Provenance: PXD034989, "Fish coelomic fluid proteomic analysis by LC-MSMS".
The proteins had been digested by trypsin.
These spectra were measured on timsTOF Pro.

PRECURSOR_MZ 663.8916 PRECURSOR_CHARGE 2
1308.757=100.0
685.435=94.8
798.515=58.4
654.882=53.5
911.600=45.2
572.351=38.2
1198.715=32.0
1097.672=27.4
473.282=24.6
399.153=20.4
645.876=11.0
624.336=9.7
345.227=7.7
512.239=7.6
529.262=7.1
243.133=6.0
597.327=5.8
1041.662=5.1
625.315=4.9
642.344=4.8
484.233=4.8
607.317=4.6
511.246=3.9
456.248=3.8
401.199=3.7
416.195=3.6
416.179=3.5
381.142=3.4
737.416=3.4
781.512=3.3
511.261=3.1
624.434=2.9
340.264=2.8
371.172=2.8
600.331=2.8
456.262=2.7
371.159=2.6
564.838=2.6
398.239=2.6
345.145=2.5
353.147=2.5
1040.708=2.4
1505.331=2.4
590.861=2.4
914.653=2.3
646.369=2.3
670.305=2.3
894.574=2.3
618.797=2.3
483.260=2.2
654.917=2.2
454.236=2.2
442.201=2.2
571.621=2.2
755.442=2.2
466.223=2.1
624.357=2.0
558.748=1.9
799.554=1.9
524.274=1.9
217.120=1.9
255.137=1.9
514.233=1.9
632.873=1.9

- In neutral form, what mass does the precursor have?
  1325.769 Da, i.e. (m/z − 1.00728) × 2.

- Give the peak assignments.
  {"internal EL": 243.133, "y3": 345.227, "internal LVQG": 398.239, "b4-NH3": 399.153, "b4": 416.179, "y4-NH3": 456.262, "y4": 473.282, "b5-H2O": 511.246, "b5-NH3": 512.239, "b5": 529.262, "y5": 572.351, "y11-H2O^2+": 590.861, "b6-H2O": 624.336, "b6-NH3": 625.315, "b6": 642.344, "p-H2O^2+": 654.882, "y6": 685.435, "b7-H2O": 737.416, "b7": 755.442, "y7": 798.515, "y8-NH3": 894.574, "y8": 911.600, "y10": 1097.672, "y11": 1198.715}

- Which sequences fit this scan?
  QTGELILVQGLR
P(correct): 99%

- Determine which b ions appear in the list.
  b4, b5, b6 and b7.